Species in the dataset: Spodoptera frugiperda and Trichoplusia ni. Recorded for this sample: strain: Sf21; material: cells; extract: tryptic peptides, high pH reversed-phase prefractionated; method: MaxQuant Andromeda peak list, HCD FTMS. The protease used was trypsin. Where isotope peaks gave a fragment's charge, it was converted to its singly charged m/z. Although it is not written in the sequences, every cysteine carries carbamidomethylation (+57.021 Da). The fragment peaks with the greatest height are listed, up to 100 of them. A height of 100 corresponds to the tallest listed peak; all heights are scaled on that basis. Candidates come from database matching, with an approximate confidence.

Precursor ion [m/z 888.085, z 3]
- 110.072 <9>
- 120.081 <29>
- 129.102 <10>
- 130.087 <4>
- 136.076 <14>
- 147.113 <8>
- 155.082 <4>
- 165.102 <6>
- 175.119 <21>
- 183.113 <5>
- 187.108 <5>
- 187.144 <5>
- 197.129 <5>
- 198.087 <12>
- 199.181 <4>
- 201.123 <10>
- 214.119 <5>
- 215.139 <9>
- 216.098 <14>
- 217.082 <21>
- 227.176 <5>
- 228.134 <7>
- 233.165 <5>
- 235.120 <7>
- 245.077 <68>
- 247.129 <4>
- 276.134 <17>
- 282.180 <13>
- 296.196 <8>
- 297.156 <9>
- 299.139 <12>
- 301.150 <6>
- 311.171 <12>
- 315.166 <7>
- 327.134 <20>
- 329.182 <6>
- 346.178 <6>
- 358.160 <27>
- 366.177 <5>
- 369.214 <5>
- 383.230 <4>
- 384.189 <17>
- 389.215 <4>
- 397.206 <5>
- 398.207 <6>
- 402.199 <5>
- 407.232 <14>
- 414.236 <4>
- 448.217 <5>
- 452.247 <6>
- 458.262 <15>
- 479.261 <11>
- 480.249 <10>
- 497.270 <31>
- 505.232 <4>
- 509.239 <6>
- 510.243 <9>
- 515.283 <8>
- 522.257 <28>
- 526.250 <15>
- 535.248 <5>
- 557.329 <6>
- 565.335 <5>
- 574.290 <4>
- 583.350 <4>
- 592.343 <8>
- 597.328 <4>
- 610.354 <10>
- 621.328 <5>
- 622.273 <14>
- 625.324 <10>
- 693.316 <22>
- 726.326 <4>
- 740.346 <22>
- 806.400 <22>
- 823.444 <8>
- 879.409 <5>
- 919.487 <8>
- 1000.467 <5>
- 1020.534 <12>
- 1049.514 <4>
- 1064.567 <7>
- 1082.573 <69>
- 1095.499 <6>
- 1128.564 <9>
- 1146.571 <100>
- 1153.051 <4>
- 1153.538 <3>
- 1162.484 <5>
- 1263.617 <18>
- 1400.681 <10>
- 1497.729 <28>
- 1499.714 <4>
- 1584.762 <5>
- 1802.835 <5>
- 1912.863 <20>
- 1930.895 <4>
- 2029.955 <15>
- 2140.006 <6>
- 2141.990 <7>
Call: DEIFQVQW[+31.9898]SPHNETILASSGTDR, probability 0.90
Intensity explained: 34%
Cleavages seen: 18 of 22
Observed mass: 2661.233 Da
Residues whose order the peaks leave open: D1-E2, N12-E13, G20-D22
Annotated peaks: {"110.072": "imm H", "120.081": "imm F", "175.119": "y1", "216.098": "y4-NH3 2+", "217.082": "a2", "245.077": "b2", "358.160": "b3", "389.215": "int(IFQ)", "448.217": "y4", "505.232": "b4", "535.248": "y5", "622.273": "y6", "693.316": "y7", "806.400": "y8", "919.487": "y9", "1020.534": "y10", "1153.051": "y20 2+", "1263.617": "y12", "1400.681": "y13", "1497.729": "y14", "1584.762": "y15", "1802.835": "y16", "1912.863": "y17-H2O", "1930.895": "y17", "2029.955": "y18", "2140.006": "y19-H2O"}